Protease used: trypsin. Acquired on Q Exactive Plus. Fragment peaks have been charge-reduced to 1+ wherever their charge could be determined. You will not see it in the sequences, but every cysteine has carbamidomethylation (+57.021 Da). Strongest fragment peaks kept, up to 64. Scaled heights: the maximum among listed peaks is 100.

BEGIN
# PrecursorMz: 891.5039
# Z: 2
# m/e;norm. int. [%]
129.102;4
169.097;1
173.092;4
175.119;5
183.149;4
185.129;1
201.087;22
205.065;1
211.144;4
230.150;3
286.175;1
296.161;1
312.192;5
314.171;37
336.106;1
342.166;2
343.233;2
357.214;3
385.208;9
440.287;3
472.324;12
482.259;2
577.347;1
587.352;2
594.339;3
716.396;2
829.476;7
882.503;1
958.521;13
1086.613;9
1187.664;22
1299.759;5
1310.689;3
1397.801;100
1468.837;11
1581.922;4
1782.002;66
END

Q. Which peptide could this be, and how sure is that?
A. AELAPITKELEDLALR
Confidence: secure, 99%

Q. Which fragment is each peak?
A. int(AP) at 169.10; a2 at 173.09; y1 at 175.12; int(PI-CO) at 183.15; int(LA) at 185.13; b2 at 201.09; int(PI) at 211.14; int(TK) at 230.15; a3 at 286.18; b3-H2O at 296.16; int(PIT) at 312.19; b3 at 314.17; int(ITK) at 343.23; a4 at 357.21; b4 at 385.21; int(PITK) at 440.29; y4 at 472.32; b5 at 482.26; y5 at 587.35; y10²⁺ at 594.34; y6 at 716.40; y7 at 829.48; prec-H2O²⁺ at 882.50; y8 at 958.52; y9 at 1086.61; y10 at 1187.66; b12 at 1310.69; y12 at 1397.80; y13 at 1468.84; y14 at 1581.92; prec at 1782.00

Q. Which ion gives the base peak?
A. The ion observed at m/z 1397.801 is y12. It represents the last 12 residues (PITKELEDLALR), charge 1+.

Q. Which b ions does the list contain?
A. b2, b3, b4, b5 and b12.

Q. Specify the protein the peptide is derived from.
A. Lysine biosynthesis enzyme (lysX2, A0A060HKA9), residues 214 to 229.

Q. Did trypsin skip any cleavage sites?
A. 1 altogether: after K8.